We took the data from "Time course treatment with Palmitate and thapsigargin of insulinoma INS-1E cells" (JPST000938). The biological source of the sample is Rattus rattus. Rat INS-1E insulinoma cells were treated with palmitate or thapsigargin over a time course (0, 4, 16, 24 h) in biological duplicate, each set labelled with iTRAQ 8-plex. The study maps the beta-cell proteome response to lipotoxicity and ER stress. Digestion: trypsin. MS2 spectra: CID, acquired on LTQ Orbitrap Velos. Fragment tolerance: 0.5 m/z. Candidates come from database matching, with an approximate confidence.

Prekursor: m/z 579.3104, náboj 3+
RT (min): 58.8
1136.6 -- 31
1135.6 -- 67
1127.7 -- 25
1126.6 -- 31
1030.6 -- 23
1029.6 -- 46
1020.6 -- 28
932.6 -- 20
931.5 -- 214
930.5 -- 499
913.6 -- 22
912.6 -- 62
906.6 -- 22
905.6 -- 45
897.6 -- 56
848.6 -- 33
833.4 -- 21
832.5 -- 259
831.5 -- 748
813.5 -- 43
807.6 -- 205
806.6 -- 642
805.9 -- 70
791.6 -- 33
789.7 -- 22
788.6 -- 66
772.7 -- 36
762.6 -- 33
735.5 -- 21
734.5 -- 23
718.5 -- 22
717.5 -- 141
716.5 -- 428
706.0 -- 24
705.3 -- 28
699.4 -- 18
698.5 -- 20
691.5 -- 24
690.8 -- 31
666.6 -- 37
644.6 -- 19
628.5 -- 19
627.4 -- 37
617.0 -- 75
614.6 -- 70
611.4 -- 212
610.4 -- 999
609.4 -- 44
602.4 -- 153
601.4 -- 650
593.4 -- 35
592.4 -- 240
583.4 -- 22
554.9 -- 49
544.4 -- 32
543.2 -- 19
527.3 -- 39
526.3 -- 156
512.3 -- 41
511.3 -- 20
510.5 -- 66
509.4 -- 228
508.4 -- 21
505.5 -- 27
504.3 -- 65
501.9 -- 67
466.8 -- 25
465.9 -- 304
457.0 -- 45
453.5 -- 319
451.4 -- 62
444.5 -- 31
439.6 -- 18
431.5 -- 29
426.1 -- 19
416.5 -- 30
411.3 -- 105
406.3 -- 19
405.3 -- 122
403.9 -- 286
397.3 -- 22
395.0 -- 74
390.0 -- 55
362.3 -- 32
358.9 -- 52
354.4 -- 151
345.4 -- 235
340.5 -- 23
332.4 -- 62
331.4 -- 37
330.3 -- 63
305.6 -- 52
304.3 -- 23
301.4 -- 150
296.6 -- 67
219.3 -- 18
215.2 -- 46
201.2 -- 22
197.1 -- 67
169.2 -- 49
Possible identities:
#1 [iTRAQ8plex]-GFTPVVDDPVTER	0.99
Modifications: an iTRAQ 8-plex tag on the N-terminus
Molecular formula: C70[13C]7H122N19[15N]O25
Mass error: -0.1 ppm
Matched intensity: 75%
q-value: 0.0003
Source protein: Nebulette (Nebl, D4A164)
Protein positions: 795-807
Observed mass: 1734.909 Da
Annotated peaks: y2 304.3, y3 405.3, y4 504.3, y5 601.4, y5^2+ 301.4, y6 716.5, y6^2+ 358.9, y7 831.5, y7^2+ 416.5, y8 930.5, y8^2+ 465.9, y9 1029.6, y10 1126.6, y11^2+ 614.6, b1 362.3, b2 509.4, b3 610.4, b4^2+ 354.4, b5 806.6, b5^2+ 403.9, b6 905.6, b6^2+ 453.5, b7 1020.6, b8 1135.6, y5-H2O 583.4, b3-H2O 592.4, b5-H2O 788.6, y3 iso1 406.3, b2 iso1 510.5, b3-H2O iso1 593.4, y5 iso1 602.4, b3 iso1 611.4, y6 iso1 717.5, b5-H2O iso1 789.7, b5 iso1 807.6, y7 iso1 832.5, b6 iso1 906.6, y8 iso1 931.5, y9 iso1 1030.6, y10 iso1 1127.7, b8 iso1 1136.6